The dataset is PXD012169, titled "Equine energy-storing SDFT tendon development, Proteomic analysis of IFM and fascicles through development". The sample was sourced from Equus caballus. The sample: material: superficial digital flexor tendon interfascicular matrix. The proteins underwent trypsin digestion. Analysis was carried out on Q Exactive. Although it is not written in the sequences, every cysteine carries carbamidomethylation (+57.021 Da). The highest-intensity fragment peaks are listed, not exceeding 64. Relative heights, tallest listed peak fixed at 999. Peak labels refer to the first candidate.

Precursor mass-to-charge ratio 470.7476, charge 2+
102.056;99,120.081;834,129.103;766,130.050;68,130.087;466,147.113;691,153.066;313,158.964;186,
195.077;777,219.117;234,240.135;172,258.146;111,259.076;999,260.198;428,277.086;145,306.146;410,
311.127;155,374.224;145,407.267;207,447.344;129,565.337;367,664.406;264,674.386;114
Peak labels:
102.056	a1
120.081	immonium F
129.103	y1-H2O
130.050	b1
130.087	y1-NH3
147.113	y1
240.135	int. VSA-H2O
258.146	int. VSA
259.076	b2-H2O
260.198	y2
277.086	b2
306.146	int. SAF
407.267	y3
565.337	y5
664.406	y6
Interpretation: [+42.0106]-SM[+15.9949]VSAFLK, confident, 99%
Formula: C42H69N9O13S; Calculated mass: 939.4736 Da; Error: +7.5 ppm; Intensity explained: 75%; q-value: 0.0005; Source protein: Annexin A1 (ANXA1, Q8HZM6); Position in protein: 2-9; Taxon: Equus caballus; Measured neutral mass: 939.481 Da